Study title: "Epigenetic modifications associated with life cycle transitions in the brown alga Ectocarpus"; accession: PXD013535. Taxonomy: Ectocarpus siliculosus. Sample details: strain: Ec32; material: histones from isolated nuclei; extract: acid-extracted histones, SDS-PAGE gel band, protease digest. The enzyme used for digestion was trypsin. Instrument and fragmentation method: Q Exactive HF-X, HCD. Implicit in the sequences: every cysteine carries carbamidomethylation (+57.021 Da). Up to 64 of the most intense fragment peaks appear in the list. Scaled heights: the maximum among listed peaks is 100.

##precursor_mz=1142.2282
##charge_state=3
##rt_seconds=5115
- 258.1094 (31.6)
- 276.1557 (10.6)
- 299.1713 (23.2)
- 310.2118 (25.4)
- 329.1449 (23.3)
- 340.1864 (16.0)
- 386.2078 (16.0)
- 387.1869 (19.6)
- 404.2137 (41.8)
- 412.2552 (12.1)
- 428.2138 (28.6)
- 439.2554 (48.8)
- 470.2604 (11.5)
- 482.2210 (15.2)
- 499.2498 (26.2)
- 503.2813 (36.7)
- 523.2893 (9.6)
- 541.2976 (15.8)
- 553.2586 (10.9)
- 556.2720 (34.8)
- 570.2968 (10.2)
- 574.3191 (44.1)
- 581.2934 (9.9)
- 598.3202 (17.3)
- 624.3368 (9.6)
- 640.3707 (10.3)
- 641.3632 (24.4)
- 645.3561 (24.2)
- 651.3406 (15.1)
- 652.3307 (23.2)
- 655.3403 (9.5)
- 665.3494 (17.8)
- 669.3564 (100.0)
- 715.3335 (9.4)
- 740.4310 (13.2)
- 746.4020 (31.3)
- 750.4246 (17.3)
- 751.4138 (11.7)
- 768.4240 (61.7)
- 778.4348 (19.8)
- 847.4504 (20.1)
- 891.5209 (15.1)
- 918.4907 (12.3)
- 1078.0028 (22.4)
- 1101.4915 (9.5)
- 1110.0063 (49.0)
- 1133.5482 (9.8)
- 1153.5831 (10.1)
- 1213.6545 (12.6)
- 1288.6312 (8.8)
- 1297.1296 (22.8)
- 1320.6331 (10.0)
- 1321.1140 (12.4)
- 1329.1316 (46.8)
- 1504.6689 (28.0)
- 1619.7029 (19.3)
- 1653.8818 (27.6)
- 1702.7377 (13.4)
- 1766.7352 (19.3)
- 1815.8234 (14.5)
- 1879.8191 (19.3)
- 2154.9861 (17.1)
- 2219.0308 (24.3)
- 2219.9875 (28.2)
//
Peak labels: 276.1557 is y2 +EK; 404.2137 is y3 +Q; 503.2813 is y4 +V; 574.3191 is y5 +A; 645.3561 is y6 +A; 746.4020 is y7 +T; 847.4504 is y8 +T; 918.4907 is y9 +A; 1504.6689 is y14; 1619.7029 is y15 +D; 1766.7352 is y16 +M[Oxidation]; 1879.8191 is y17 +L; 1110.0063 is y20^2+ +PEI; 1329.1316 is y24^2+; 299.1713 is b3 +AVQ; 428.2138 is b4 +E; 499.2498 is b5 +A; 556.2720 is b6 +G; 669.3564 is b7 +L; 768.4240 is b8 +V; 386.2078 is y3-H2O; 387.1869 is y3-NH3; 1702.7377 is y16-CH4SO; 1815.8234 is y17-CH4SO; 2154.9861 is y20-CH4SO; 1078.0028 is y20-CH4SO^2+; 1101.4915 is y20-NH3^2+; 1297.1296 is y24-CH4SO^2+; 482.2210 is b5-NH3; 651.3406 is b7-H2O; 652.3307 is b7-NH3; 641.3632 is a7; 740.4310 is a8; 258.1094 is int. QE; 310.2118 is int. LVP; 329.1449 is int. QEA; 340.1864 is int. PEI; 439.2554 is int. PIVE; 665.3494 is int. PIVEPE; 715.3335 is int. PEILM[Oxidation]D
Assignment: AVQEAGLVPIVEPEILM[Oxidation]DGDHNM[Dioxidation]ATTAAVQEK
Estimated confidence: probable, 85%
Other contenders: something unlisted [unlikely, 15%]
Error: +2.6 ppm | From protein: Fructose-bisphosphate aldolase (FBA1, D7FNZ9) | Location: 212-243 | Species: Ectocarpus siliculosus | Order taken from the database: A1-Q3, P9-E12, P13-I15, G19-M23, E31-K32